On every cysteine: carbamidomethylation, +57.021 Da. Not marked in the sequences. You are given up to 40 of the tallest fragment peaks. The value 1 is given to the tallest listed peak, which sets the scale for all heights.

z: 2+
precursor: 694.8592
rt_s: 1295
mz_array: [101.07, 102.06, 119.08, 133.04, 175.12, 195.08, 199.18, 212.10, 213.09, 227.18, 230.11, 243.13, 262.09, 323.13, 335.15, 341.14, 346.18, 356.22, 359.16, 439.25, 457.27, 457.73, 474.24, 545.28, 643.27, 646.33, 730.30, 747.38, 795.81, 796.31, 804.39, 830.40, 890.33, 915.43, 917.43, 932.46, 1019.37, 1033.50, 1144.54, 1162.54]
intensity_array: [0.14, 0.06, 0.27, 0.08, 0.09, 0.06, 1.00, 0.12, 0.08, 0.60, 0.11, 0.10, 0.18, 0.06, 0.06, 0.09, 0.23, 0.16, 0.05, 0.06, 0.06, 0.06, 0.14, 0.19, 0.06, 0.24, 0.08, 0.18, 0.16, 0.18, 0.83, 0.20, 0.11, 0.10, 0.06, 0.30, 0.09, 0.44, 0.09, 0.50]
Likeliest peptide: IIETQGTTAQGGGR
How sure: 0.99
PTMs: none
Elemental formula: C56H97N19O22
Theoretical neutral mass: 1387.7056 Da
Mass error: -1.2 ppm
Matched intensity: 77%
Bonds covered: 10 of 13
Precursor neutral mass: 1387.704 Da
Residues the ladder does not order: none
Fragment matches: 101.07 [Imm-Q], 102.06 [Imm-E], 175.12 [y1], 199.18 [a2], 212.10 [internal TQ-H2O], 227.18 [b2], 230.11 [internal TQ], 243.13 [internal IE], 341.14 [internal ETQ-H2O], 346.18 [y4], 356.22 [b3], 359.16 [internal ETQ], 439.25 [b4-H2O], 457.27 [b4], 457.73 [y10-H2O 2+], 474.24 [y5], 545.28 [y6], 646.33 [y7], 747.38 [y8], 804.39 [y9], 915.43 [y10-NH3], 932.46 [y10], 1033.50 [y11], 1144.54 [y12-H2O], 1162.54 [y12]

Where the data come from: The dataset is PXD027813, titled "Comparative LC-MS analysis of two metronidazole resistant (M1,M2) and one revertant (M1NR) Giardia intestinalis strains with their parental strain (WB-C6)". The sample was taken from Giardia lamblia ATCC 50803. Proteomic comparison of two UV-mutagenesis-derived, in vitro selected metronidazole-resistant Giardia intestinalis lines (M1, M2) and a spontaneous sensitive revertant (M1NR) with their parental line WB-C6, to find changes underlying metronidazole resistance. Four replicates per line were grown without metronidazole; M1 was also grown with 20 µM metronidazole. Recorded for this sample: material: trophozoite cells; medium: TYI-S-33; strain: WB-C6; genotype: parental, metronidazole sensitive. Cleavage enzyme: trypsin. Instrument and fragmentation method: Q Exactive Plus, HCD.